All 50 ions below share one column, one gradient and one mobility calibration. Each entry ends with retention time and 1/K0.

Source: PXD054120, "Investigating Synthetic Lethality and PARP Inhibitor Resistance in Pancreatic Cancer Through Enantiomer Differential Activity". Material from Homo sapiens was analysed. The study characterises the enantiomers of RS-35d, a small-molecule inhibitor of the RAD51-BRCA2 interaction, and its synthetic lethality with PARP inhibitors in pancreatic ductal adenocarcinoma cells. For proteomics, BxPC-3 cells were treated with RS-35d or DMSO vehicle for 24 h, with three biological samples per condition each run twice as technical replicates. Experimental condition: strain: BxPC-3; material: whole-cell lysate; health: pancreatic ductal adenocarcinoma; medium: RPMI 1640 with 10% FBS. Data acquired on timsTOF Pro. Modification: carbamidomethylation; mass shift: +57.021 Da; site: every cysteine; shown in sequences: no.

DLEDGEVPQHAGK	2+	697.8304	18.6	0.980
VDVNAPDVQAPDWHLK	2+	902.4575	35.4	1.101
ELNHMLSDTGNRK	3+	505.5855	15.8	0.801
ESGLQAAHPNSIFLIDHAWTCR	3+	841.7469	40.0	1.061
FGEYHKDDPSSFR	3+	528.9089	19.4	0.801
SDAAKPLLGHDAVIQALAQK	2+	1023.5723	34.3	1.216
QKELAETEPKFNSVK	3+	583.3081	20.1	0.838
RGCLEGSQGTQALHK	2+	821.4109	13.6	1.059
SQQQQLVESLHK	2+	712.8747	21.1	0.977
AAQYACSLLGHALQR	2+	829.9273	33.0	1.114
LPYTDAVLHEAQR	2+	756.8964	30.3	1.079
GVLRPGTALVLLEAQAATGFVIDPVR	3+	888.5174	58.3	1.158
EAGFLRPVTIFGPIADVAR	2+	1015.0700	50.3	1.206
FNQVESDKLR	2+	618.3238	17.4	0.947
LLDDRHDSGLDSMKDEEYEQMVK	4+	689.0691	31.4	0.960
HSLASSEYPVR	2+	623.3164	17.7	0.934
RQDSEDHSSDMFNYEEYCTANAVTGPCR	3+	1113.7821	33.7	1.033
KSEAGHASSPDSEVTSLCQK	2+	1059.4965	17.9	1.130
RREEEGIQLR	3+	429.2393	14.2	0.779
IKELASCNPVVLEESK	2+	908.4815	28.6	1.116
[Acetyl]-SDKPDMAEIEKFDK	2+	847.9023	31.4	1.077
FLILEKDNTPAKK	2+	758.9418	22.4	1.059
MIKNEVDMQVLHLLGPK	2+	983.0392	40.2	1.253
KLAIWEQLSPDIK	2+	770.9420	39.9	1.052
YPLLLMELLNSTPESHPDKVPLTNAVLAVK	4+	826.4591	56.7	1.068
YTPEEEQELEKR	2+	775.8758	19.1	1.057
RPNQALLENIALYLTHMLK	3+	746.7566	57.7	1.022
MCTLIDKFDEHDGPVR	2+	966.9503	31.3	1.133
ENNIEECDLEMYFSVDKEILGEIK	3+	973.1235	57.8	1.118
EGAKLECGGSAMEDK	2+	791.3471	16.3	1.021
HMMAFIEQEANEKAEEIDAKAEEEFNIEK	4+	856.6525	46.2	1.076
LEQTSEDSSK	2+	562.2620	10.5	0.853
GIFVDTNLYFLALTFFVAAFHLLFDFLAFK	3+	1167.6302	59.0	1.359
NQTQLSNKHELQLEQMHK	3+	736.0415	18.7	0.975
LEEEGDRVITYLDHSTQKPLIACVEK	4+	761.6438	37.5	0.991
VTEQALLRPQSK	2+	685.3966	20.0	0.994
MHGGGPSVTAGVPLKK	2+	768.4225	19.0	1.091
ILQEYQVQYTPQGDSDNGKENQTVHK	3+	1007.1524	24.9	1.037
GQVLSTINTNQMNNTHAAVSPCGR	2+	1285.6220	28.2	1.302
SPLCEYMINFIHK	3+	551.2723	43.6	0.824
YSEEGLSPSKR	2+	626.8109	15.0	0.931
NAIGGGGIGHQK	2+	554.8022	7.7	0.906
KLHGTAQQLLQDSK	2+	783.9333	18.1	1.065
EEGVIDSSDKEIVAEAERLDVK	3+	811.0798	39.8	1.056
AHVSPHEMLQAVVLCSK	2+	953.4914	32.7	1.162
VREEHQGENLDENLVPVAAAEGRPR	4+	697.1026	26.9	0.951
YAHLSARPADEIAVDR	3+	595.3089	23.7	0.832
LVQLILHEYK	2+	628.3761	32.0	0.979
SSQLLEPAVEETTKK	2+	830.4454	25.0	1.129
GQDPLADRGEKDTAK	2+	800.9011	13.4	1.049